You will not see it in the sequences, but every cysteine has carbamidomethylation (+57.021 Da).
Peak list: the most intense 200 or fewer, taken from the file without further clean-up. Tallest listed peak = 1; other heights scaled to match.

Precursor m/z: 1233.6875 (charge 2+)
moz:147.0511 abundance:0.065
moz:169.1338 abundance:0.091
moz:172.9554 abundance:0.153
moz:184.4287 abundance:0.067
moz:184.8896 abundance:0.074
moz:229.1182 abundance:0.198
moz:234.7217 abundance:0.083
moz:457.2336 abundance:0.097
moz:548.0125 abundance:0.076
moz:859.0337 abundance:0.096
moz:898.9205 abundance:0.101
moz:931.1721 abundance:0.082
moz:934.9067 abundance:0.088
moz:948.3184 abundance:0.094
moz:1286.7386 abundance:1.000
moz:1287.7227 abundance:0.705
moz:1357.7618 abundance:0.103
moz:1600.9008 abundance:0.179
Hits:
* EVVEPVTILEAPPMVVVGIVGYR: 0.60
* something else: 0.40
Fragment assignments:
229.1182	b2
457.2336	b4
1286.7386	y12
1357.7618	y13

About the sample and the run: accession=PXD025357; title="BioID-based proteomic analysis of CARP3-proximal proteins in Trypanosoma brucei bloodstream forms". Organism: Trypanosoma brucei. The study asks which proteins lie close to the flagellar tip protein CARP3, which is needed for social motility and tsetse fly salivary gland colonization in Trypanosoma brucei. Recorded for this sample: material: cells; time: bloodstream form. Digestion of the proteins employed trypsin. Analysis was carried out on Q Exactive. Where isotope peaks gave a fragment's charge, it was converted to its singly charged m/z.